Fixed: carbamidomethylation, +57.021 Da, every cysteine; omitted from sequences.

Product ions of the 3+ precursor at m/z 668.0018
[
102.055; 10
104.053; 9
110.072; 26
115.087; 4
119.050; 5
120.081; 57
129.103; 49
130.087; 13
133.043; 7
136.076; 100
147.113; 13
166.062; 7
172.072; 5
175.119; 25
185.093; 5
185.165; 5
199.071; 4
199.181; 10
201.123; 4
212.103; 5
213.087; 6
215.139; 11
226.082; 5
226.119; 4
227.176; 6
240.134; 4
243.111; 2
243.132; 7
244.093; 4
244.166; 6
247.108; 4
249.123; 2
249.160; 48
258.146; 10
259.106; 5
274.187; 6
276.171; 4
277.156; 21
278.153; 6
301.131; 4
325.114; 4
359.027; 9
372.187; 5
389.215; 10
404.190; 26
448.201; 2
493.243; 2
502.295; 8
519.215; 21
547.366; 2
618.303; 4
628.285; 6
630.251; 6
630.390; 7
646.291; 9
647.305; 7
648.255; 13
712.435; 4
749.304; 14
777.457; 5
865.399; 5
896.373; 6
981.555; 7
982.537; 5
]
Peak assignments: 147.11 y1 +K, 389.22 y3 +NQ, 502.30 y4 +I, 630.39 y5 +K, 777.46 y6 +F, 981.56 y8 +GF, 277.16 b2 +YL, 129.10 y1-H2O, 130.09 y1-NH3, 258.15 y2-NH3, 372.19 y3-NH3, 249.16 a2, 172.07 int. GN, 199.18 int. LI-CO, 215.14 int. IE-CO, 226.08 int. NE-H2O, 227.18 int. LI, 243.11 int. NQ, 243.13 int. IE, 244.09 int. NE, 259.11 int. SGN, 276.17 int. FK, 102.06 imm(E), 120.08 imm(F), 136.08 imm(Y)
First choice: YLIESGNEDGFFKINQK
Match probability: 90%
Formula: C91H136N22O29; Monoisotopic mass: 2000.9844 Da; Mass error: -0.4 ppm; Explained intensity: 59%; Bonds covered: 7 of 16; Source protein: Fibrillin-1 (FBN1, P35555); Residues: 2793-2809; Precursor neutral mass: 2000.984 Da; Residues whose order the peaks leave open: Y1-L2, I3-D9, G10-F11, N15-Q16

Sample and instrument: Sampled organism(s): Homo sapiens. Conditions of this sample: strain: normal human dermal fibroblasts (primary); material: cell culture supernatant (secreted proteins); treatment: untreated control; method: label-free DDA, Q Exactive. The proteins were cleaved with trypsin. Fragmented by HCD.